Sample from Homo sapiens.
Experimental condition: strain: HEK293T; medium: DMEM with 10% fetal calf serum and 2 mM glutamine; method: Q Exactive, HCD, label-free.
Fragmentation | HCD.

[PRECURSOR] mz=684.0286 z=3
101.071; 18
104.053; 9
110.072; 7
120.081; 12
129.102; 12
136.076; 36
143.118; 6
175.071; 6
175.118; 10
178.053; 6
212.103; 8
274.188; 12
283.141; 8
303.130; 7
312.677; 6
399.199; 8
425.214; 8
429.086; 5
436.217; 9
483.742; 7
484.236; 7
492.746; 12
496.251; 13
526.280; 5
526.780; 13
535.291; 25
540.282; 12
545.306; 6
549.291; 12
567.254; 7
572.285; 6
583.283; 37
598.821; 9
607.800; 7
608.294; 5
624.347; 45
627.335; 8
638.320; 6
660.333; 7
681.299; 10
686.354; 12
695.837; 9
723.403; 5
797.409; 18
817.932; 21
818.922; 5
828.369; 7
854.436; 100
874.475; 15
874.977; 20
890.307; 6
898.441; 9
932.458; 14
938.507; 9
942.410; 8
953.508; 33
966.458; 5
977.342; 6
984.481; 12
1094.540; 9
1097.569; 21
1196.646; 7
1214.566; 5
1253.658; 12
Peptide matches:
1. SSQLNRPNSLVGITSAYSR (very high)
Modified residues: none; Monoisotopic mass: 2049.0603 Da; Mass error: +1.8 ppm; Intensity explained: 61%; Cleavages seen: 12 of 18; Observed mass: 2049.064 Da
Peak assignments:
101.071: imm. Q
136.076: imm. Y
175.071: b2
175.118: y1
212.103: internal PN
283.141: y5-H2O^2
303.130: b3
425.214: y3
483.742: b9-H2O^2
484.236: b9-NH3^2
492.746: b9^2
496.251: y4
540.282: b10-H2O^2
549.291: b10^2
583.283: y5
598.821: b11^2
627.335: b12^2
686.354: b6
797.409: y7
817.932: y15^2
854.436: y8
874.475: y16^2
874.977: y16^2 iso1
938.507: y17^2
953.508: y9
984.481: b9
1097.569: b10
1196.646: b11
1253.658: b12